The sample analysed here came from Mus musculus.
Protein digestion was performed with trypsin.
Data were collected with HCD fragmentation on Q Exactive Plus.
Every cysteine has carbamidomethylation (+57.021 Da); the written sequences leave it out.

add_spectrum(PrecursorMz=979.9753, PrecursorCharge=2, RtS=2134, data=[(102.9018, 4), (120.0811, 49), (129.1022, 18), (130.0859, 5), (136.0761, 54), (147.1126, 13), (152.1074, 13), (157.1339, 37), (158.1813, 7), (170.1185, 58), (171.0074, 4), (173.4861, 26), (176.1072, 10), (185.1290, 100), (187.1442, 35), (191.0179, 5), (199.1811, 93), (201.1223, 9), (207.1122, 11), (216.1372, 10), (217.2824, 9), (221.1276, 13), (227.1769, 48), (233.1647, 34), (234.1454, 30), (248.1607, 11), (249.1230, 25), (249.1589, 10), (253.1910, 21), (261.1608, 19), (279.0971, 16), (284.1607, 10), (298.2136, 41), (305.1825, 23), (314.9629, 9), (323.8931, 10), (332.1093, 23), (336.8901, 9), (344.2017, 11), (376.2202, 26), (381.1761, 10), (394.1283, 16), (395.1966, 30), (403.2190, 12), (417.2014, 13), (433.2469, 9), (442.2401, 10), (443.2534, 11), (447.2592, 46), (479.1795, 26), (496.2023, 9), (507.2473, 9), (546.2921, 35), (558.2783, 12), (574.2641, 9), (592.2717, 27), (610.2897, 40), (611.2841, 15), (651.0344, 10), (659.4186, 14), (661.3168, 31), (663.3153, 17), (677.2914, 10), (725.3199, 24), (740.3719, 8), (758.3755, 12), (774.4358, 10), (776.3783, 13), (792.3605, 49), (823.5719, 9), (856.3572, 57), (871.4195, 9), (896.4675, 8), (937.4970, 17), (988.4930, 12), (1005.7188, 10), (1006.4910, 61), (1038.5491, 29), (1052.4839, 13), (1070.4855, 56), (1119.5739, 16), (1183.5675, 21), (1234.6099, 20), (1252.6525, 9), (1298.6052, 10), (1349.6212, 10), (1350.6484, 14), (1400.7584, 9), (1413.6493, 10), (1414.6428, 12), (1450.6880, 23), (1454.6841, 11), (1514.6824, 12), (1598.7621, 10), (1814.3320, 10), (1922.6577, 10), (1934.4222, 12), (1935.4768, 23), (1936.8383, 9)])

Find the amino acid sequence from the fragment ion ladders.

Since the precursor at m/z 979.9753 has charge 2+, its neutral mass is 1957.936 Da.

y-ion series, C-terminus onward, starting at 19.018 (water plus a proton):
y1 147.1126: +128.0948 = K
y2 248.1607: +101.0481 = T
y3 395.1966: +147.0359 = M(+15.99)
y5 610.2897: +215.0931 = perhaps N + T, or Q + S (order unknown)
y6 725.3199: +115.0302 = D
y7 856.3572: +131.0373 = M
y 1070.4855: +214.1283 = perhaps L/I + T (order unknown)
y 1183.5675: +113.0820 = L/I
y 1298.6052: +115.0377 = D
y 1413.6493: +115.0441 = D
y 1514.6824: +101.0331 = T
From the final y ion to the whole peptide (MH+): 444.26 = an unread stretch

b series, read from the N-terminus, starting from a proton (1.007):
b2 185.1290: +184.1217 = perhaps A + L/I (order unknown)
b3 298.2136: +113.0846 = L/I
b 776.3783: +478.1647 = an unread stretch

From b 298.2136, y 1514.6824 and the neutral mass: 147.05 = F

Putting the steps together: <gap 184.1217>LFTDDL<gap 214.1283>MD<gap 215.0931>M[Oxidation]TK. This is not a full sequence. L = Leu or Ile.

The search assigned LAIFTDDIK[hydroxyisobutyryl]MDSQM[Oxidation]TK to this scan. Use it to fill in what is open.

The gap of 184.1217 is LA, calculated 184.121.
The gap of 214.1283 is K[hydroxyisobutyryl], calculated 214.132.
The gap of 215.0931 is SQ, calculated 215.091.
The whole peptide comes to 1957.938 Da, against 1957.936 measured.

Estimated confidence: highly likely
Annotation: 147.1126 -> y1; 248.1607 -> y2; 395.1966 -> y3; 610.2897 -> y5; 725.3199 -> y6; 856.3572 -> y7; 1070.4855 -> y8; 1183.5675 -> y9; 1298.6052 -> y10; 1413.6493 -> y11; 1514.6824 -> y12; 185.1290 -> b2; 298.2136 -> b3; 776.3783 -> b7; 129.1022 -> y1-H2O; 130.0859 -> y1-NH3; 546.2921 -> y5-CH4SO; 592.2717 -> y5-H2O; 661.3168 -> y6-CH4SO; 792.3605 -> y7-CH4SO; 1006.4910 -> y8-CH4SO; 1052.4839 -> y8-H2O; 1119.5739 -> y9-CH4SO; 1234.6099 -> y10-CH4SO; 1349.6212 -> y11-CH4SO; 758.3755 -> b7-H2O; 157.1339 -> a2; 332.1093 -> int TDD; 433.2469 -> int AIFT; 443.2534 -> int DIK[hydroxyisobutyryl]; 479.1795 -> int FTDD; 558.2783 -> int DDIK[hydroxyisobutyryl]; 120.0811 -> immonium F; 1414.6428 -> y11 iso1